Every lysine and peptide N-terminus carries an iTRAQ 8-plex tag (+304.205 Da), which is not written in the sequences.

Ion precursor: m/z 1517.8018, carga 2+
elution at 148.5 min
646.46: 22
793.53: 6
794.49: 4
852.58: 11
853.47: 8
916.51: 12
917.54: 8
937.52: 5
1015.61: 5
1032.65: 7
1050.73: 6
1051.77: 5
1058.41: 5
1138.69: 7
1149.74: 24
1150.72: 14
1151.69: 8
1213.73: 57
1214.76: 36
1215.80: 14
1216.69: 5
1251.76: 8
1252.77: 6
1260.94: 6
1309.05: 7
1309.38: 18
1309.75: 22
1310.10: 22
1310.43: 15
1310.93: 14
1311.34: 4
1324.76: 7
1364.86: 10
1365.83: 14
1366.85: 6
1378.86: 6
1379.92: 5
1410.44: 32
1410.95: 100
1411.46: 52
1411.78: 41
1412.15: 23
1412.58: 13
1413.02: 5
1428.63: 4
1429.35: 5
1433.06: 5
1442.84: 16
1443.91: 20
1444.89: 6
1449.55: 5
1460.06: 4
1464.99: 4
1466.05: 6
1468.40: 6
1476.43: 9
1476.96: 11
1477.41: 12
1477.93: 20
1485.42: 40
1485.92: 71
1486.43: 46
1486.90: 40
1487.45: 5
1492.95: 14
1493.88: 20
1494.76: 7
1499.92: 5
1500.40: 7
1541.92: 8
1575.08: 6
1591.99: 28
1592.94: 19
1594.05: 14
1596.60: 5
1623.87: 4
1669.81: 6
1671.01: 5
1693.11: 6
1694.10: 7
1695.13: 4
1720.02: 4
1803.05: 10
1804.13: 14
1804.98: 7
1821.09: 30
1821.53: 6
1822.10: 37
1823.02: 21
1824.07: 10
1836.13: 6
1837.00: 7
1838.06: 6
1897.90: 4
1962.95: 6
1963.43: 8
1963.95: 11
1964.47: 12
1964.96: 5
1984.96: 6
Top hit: LLDFGSLSN[+0.9840]LQVTQPTVGM[+15.9949]NFK, 0.60; or LLDFGSLSNLQ[+0.9840]VTQPTVGM[+15.9949]NFK, 0.30
Measured neutral mass: 3033.589 Da
Assigned peaks (best match):
y(5): 916.51
y(6): 1015.61
y(8): 1213.73
y(10): 1442.84
y(11): 1541.92
y(21) 2+: 1309.38
b(3): 646.46
b(4): 793.53
b(6): 937.52
b(7): 1050.73
b(10): 1365.83
b(11): 1493.88
b(13): 1694.10
b(14): 1822.10
y(9)-NH3: 1324.76
b(7)-H2O: 1032.65
b(12)-H2O: 1575.08
b(14)-H2O: 1804.13
y(5) 13C: 917.54
b(7) 13C: 1051.77
y(8) 13C: 1214.76
b(10) 13C: 1366.85
b(11) 13C: 1494.76
b(13) 13C: 1695.13
b(14) 13C: 1823.02

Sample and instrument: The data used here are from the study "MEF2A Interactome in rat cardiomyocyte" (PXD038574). Source organism: Rattus norvegicus. The sample: strain: Sprague Dawley; material: primary neonatal cardiomyocytes; treatment: anti-Flag immunoprecipitation; medium: DMEM/F12 with 10% fetal bovine serum; mixed conditions: 3 Flag-MEF2A transfected and 3 non-transfected control IPs. The proteins had been digested by trypsin. Instrument: Orbitrap Fusion; fragmentation: CID. MS2 resolution: low (0.5 m/z tolerance).